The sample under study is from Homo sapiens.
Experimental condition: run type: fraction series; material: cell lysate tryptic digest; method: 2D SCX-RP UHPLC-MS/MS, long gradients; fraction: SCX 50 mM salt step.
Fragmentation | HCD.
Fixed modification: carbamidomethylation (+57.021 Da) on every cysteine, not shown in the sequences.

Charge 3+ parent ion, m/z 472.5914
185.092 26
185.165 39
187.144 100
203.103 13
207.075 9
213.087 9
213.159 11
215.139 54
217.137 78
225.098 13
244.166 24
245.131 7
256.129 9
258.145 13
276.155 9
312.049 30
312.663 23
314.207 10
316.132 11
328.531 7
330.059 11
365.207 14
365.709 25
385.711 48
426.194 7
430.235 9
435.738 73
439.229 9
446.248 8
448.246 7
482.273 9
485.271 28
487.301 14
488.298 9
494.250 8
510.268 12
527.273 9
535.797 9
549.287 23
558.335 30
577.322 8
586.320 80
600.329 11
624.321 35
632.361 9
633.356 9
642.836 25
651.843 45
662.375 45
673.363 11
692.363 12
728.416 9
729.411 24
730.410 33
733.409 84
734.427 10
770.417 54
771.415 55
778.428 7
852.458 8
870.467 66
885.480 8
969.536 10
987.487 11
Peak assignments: [(276.155, "y2 +Q[Deamidated]K"), (448.246, "y4 +AT"), (549.287, "y5 +T"), (662.375, "y6 +I"), (733.409, "y7 +A"), (870.467, "y8 +H"), (435.738, "y8++"), (969.536, "y9 +V"), (485.271, "y9++"), (535.797, "y10++ +T"), (586.320, "y11++ +T"), (651.843, "y12++ +M"), (245.131, "b2 +LM"), (258.145, "y2-H2O"), (430.235, "y4-H2O"), (852.458, "y8-H2O"), (642.836, "y12-H2O++"), (217.137, "a2"), (185.092, "internal-TT-H2O"), (187.144, "internal-IT-CO"), (203.103, "internal-TT"), (215.139, "internal-IT"), (439.229, "internal-TTVH")]
Likeliest peptide: LMTTVHAITATQ[Deamidated]K (near certain, 99%)
Modified residues: deamidation on Q12
Formula: C61H106N16O20S
Monoisotopic mass: 1414.7490 Da
Error: +2.4 ppm
Bond coverage: 10 of 12
Measured neutral mass: 1414.752 Da